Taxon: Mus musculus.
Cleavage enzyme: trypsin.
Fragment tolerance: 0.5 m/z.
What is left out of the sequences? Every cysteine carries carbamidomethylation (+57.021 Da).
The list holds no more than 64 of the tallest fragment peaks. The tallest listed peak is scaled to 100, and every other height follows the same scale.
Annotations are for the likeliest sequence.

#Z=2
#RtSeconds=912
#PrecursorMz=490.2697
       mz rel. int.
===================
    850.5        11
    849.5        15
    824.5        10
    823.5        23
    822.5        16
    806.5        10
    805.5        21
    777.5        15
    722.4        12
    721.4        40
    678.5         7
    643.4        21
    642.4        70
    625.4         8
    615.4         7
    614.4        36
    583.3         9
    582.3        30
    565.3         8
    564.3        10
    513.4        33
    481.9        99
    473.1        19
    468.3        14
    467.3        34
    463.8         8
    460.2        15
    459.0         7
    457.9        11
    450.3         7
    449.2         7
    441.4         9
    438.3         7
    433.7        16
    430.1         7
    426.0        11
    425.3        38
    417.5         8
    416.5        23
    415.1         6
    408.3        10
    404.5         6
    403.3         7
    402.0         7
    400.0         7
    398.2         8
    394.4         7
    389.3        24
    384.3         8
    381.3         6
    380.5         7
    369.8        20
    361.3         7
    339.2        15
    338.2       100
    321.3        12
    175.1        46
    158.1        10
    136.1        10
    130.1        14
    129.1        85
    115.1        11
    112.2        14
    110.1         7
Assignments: 338.2 y2; 642.4 b5; 175.1 y1; 467.3 y3; 513.4 b4; 582.3 y4; 805.5 b6; 643.4 b5 isotope; 369.8 y5++; 433.7 y6++; 777.5 a6; 468.3 y3 isotope; 136.1 immonium Y; 806.5 b6 isotope; 158.1 y1-NH3; 564.3 y4-H2O; 583.3 y4 isotope; 398.2 b3; 625.4 b5-NH3; 449.2 y3-H2O; 403.3 b6++
Leading candidate: LKRDEYR
Confidence: 99%
Calculated monoisotopic mass: 978.5247 Da | Error: +0.2 ppm | Share of listed intensity explained: 41% | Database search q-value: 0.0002 | From protein: Peroxisome proliferator-activated receptor gamma coactivator 1-alpha (Ppargc1a, O70343) | Protein's organism: Mus musculus